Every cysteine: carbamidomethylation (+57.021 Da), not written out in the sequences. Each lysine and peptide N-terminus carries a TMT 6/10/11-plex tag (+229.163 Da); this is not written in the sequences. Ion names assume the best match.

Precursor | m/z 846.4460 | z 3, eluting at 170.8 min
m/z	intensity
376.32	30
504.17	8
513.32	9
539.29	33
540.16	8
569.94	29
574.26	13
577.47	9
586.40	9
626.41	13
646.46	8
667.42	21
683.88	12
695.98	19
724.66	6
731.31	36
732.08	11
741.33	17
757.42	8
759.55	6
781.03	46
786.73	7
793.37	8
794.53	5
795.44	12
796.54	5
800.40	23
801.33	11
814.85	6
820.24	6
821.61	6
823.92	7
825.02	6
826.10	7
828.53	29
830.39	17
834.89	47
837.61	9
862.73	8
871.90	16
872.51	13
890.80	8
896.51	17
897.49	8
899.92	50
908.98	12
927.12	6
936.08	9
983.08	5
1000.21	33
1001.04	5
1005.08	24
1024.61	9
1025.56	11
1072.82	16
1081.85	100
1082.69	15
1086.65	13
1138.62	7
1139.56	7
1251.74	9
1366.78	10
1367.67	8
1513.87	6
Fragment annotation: y1 +K = 376.32; y2 +Y = 539.29; y3 +Q = 667.42; y4 +Q = 795.44; y5 +T = 896.51; y6 +Q = 1024.61; y7^2 +F = 586.40; b3 +QSE = 574.26; b5 +PE = 800.40; b7 +PQ = 1025.56; b8 +I = 1138.62; b8^2 = 569.94; b9 +L = 1251.74; b9^2 = 626.41; b10 +D = 1366.78; b10^2 = 683.88; b11 +F = 1513.87; b12^2 +Q = 821.61; b13^2 +T = 871.90; b14^2 +Q = 936.08; b15^2 +Q = 1000.21; b16^2 +Y = 1081.85; b14-H2O^2 = 927.12; y2 M+1 = 540.16; y4 M+1 = 796.54; b5 M+1 = 801.33; b10 M+1 = 1367.67
Putative peptide: QSEPEPQILDFQTQQYK, confident
Formula: C108[13C]8H179N25[15N]2O36
Calculated monoisotopic mass: 2536.3215 Da
Precursor mass error: -2.1 ppm
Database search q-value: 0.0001
Protein match: Peroxisomal acyl-coenzyme A oxidase 1 (Acox1, P07872)
Position in protein: 314-330
Neutral mass: 2536.316 Da
Order taken from the database: Q1-E3, P4-E5, P6-Q7

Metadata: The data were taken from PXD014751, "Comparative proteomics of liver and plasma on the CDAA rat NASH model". The analysed material came from Rattus norvegicus. Experimental condition: strain: Han Wistar (RjHan:WI); time: 12 weeks on diet; diet: CDAA and CSAA animals mixed in one TMT plex. Digestion of the proteins employed trypsin. Instrument = Orbitrap Fusion Lumos; fragmentation = CID. Fragment tolerance: 0.5 m/z.